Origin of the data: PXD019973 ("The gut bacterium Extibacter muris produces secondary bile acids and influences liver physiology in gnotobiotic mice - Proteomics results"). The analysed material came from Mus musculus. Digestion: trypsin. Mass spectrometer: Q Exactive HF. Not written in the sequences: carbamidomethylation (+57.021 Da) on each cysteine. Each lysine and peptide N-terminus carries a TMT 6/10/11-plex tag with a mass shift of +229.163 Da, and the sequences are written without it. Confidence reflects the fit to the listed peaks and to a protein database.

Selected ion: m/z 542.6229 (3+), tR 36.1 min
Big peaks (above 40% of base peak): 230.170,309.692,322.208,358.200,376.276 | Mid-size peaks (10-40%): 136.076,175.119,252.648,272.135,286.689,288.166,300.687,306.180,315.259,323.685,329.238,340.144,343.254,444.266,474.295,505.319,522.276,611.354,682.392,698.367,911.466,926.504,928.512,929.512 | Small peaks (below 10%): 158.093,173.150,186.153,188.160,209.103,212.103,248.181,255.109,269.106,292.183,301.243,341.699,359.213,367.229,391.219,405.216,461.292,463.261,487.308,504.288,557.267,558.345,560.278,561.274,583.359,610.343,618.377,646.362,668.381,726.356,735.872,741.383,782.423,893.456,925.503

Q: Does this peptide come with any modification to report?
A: Yes. Present: deamidation on N4.

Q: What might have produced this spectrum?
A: VDRN[Deamidated]ENYEK - very high

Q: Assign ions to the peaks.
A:
136.076 → imm. Y
230.170 → whole tag
300.687 → b3^2+
301.243 → a1
329.238 → b1
358.200 → b4^2+
376.276 → y1
444.266 → b2
487.308 → y2-18
505.319 → y2
561.274 → b7^2+
668.381 → y3
698.367 → b4-17
782.423 → y4
893.456 → y5-18
911.466 → y5

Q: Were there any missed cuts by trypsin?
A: 1, namely after R3.

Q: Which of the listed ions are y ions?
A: y1, y2, y3, y4 and y5.

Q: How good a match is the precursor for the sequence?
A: Using the theoretical m/z of 542.6227, one obtains an error of +0.4 ppm.

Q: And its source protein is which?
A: Fatty acid-binding protein, intestinal (Fabp2, P55050), residues 9 to 17.